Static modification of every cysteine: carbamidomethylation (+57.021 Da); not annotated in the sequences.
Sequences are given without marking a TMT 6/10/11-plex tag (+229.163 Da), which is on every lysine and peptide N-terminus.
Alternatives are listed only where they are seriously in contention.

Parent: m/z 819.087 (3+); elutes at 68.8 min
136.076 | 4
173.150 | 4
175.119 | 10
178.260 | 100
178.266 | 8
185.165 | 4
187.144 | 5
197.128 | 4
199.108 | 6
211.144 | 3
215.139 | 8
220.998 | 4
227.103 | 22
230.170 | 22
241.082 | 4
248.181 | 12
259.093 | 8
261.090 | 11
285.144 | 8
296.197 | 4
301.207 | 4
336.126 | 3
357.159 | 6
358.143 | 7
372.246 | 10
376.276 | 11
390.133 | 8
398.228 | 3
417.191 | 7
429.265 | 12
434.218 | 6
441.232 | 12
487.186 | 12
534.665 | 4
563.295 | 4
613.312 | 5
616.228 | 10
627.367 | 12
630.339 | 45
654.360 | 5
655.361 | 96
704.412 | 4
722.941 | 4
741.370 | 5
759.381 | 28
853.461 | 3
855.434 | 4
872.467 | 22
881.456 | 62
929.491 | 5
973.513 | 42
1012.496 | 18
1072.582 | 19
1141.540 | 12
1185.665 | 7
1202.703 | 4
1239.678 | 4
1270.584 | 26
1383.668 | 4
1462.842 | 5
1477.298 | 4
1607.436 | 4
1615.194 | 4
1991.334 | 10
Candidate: AAGPEPEMEELVTIEPVCVR, probability 99%
Calculated monoisotopic mass: 2454.2337 Da | Bonds covered: 15 of 19 | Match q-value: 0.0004 | Observed mass: 2454.239 Da | Stretches of unproven order: P4-E5, P6-E7, P16-V17, C18-V19
Identified fragments: 175.119 is y1, 187.144 is int TI-CO, 197.128 is int PV, 199.108 is int PE-CO, 215.139 is int TI, 227.103 is int PE, 230.170 is tag ion, 241.082 is int EE-H2O, 259.093 is int EE, 261.090 is int EM, 301.207 is b1, 357.159 is int PVC, 358.143 is int PEM, 372.246 is b2, 390.133 is int EME, 417.191 is y3-NH3, 429.265 is b3, 434.218 is y3, 441.232 is int TIEP, 487.186 is int EPEM, 613.312 is y5-NH3, 616.228 is int PEMEE, 627.367 is a5, 630.339 is y5, 655.361 is b5, 741.370 is y6-H2O, 759.381 is y6, 853.461 is a7, 855.434 is y7-NH3, 872.467 is y7, 881.456 is b7, 973.513 is y8, 1012.496 is b8, 1072.582 is y9, 1141.540 is b9, 1185.665 is y10, 1270.584 is b10, 1383.668 is b11

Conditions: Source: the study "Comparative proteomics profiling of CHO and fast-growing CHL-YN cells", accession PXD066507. Material from Cricetulus griseus was analysed. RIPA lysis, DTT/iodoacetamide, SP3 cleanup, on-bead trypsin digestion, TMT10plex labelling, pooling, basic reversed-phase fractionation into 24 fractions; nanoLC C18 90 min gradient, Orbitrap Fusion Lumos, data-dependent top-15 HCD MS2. Recorded for this sample: tmt channels: CHO-K1-IgG cells, CHL-YN-IgG cells, lung tissue (triplicates); fraction: 23. Proteins were subjected to digestion with trypsin. Instrument used: Orbitrap Fusion Lumos. Fragmentation used: HCD.